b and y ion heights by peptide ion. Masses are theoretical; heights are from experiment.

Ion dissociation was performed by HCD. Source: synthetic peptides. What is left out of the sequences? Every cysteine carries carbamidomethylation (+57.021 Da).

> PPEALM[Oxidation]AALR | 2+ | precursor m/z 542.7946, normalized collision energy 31
175.119	10	y1+
195.113	6	b2+
288.203	3	y2+
324.155	7	b3+
345.702	2	y6++
359.240	3	y3+
395.193	6	b4+
430.277	14	y4+
494.268	100	y9++
508.277	5	b5+
577.313	8	y5+
690.397	10	y6+
761.434	21	y7+
797.386	4	b8+
890.476	18	y8+
910.470	3	b9+
987.529	33	y9+

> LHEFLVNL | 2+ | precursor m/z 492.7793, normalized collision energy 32
132.102	34	y1+
246.145	30	y2+
251.150	38	b2+
380.193	51	b3+
527.261	77	b4+
640.345	100	b5+
739.414	40	b6+
853.457	10	b7+

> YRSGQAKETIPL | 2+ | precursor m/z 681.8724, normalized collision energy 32
229.155	100	y2+
320.172	2	b2+
342.239	2	y3+
396.212	2	b7++
460.733	8	b8++
511.257	19	b9++
567.799	15	b10++
592.284	5	b5+
616.325	2	b11++
663.321	12	b6+
791.416	9	b7+
920.458	9	b8+
1021.506	9	b9+
1134.590	50	b10+

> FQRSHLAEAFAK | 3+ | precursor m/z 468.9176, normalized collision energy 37
147.113	44	y1+
183.113	1	y3++
218.150	43	y2+
276.134	6	b2+
328.667	56	b5++
365.218	21	y3+
385.209	59	b6++
420.727	61	b7++
432.235	11	b3+
436.255	19	y4+
485.249	84	b8++
487.259	2	y9++
519.267	14	b4+
520.767	44	b9++
565.298	15	y5+
594.301	1	b10++
629.339	15	y11++
636.335	35	y6+
656.326	100	b5+
749.419	8	y7+
769.410	14	b6+
840.448	5	b7+
969.490	10	b8+
1040.527	10	b9+